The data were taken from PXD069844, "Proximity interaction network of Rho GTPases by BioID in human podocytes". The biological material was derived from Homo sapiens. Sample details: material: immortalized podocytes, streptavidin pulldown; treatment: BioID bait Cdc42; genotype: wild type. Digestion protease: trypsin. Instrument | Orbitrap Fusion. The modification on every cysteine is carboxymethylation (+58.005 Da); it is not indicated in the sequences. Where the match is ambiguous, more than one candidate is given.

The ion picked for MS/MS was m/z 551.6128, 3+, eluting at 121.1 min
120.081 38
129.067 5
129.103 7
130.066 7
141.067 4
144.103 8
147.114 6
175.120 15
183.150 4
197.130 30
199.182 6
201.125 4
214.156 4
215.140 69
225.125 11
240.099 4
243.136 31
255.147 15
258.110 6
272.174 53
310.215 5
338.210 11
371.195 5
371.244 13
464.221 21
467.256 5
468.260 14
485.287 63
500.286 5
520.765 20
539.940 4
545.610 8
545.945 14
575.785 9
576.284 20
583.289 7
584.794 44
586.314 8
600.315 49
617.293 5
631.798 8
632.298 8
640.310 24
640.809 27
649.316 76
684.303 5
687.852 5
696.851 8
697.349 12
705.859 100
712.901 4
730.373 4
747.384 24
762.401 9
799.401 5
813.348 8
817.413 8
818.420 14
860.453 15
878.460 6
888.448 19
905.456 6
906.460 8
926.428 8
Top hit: no peptide assigned
Observed mass: 1651.817 Da